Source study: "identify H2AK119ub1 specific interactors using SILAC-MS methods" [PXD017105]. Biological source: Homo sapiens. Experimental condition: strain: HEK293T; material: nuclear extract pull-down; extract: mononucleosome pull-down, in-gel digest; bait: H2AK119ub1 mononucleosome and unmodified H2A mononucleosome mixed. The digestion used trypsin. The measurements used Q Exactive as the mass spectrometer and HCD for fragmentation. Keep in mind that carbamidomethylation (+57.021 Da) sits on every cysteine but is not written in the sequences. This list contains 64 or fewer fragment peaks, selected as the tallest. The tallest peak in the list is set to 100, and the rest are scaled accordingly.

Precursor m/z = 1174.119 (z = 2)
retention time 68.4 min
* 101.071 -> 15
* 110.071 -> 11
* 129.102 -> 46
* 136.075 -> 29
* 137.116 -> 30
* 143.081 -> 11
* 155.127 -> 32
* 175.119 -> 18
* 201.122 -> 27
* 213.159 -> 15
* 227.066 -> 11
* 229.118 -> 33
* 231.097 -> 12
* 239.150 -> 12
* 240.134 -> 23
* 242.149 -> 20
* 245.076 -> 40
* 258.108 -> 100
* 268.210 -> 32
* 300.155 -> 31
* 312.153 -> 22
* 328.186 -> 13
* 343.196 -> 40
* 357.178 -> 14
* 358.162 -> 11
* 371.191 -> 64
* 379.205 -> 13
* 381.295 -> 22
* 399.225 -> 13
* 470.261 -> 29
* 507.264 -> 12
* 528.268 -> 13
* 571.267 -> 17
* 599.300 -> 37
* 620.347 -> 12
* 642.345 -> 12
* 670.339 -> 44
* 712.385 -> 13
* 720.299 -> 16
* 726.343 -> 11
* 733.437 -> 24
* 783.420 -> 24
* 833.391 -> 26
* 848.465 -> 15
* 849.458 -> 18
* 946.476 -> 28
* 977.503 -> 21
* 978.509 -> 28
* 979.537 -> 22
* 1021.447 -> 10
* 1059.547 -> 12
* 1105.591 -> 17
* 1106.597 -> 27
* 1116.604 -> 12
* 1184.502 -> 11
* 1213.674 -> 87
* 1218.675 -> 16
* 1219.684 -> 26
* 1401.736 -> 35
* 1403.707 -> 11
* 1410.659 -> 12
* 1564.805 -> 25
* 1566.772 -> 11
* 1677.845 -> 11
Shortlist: {"AADLVEALYGMPHNNQEIILK(+8.01)": 0.99}
PTMs: a heavy SILAC label on K21; Molecular formula: C98[13C]6H167N25[15N]2O32S; Calculated mass: 2346.2133 Da; Explained intensity: 55%; Bonds covered: 12 of 20; Order taken from the database: G10-M11, P12-I18
Fragment ions:
* 101.071 -> 15 immonium Q
* 110.071 -> 11 immonium H
* 129.102 -> 46 ?
* 136.075 -> 29 immonium Y
* 137.116 -> 30 y1-H2O
* 143.081 -> 11 b2
* 155.127 -> 32 y1
* 175.119 -> 18 ?
* 201.122 -> 27 int DL-CO
* 213.159 -> 15 int LV
* 227.066 -> 11 ?
* 229.118 -> 33 int DL
* 231.097 -> 12 ?
* 239.150 -> 12 ?
* 240.134 -> 23 ?
* 242.149 -> 20 ?
* 245.076 -> 40 ?
* 258.108 -> 100 b3
* 268.210 -> 32 y2
* 300.155 -> 31 int ADL
* 312.153 -> 22 ?
* 328.186 -> 13 int DLV
* 343.196 -> 40 a4
* 357.178 -> 14 ?
* 358.162 -> 11 ?
* 371.191 -> 64 b4
* 379.205 -> 13 ?
* 381.295 -> 22 y3
* 399.225 -> 13 int ADLV
* 470.261 -> 29 b5
* 507.264 -> 12 ?
* 528.268 -> 13 ?
* 571.267 -> 17 ?
* 599.300 -> 37 b6
* 620.347 -> 12 ?
* 642.345 -> 12 a7
* 670.339 -> 44 b7
* 712.385 -> 13 ?
* 720.299 -> 16 int PHNNQE
* 726.343 -> 11 ?
* 733.437 -> 24 ?
* 783.420 -> 24 b8
* 833.391 -> 26 ?
* 848.465 -> 15 ?
* 849.458 -> 18 ?
* 946.476 -> 28 ?
* 977.503 -> 21 ?
* 978.509 -> 28 ?
* 979.537 -> 22 ?
* 1021.447 -> 10 ?
* 1059.547 -> 12 ?
* 1105.591 -> 17 ?
* 1106.597 -> 27 ?
* 1116.604 -> 12 ?
* 1184.502 -> 11 ?
* 1213.674 -> 87 y10
* 1218.675 -> 16 ?
* 1219.684 -> 26 ?
* 1401.736 -> 35 y12
* 1403.707 -> 11 ?
* 1410.659 -> 12 ?
* 1564.805 -> 25 y13
* 1566.772 -> 11 ?
* 1677.845 -> 11 ?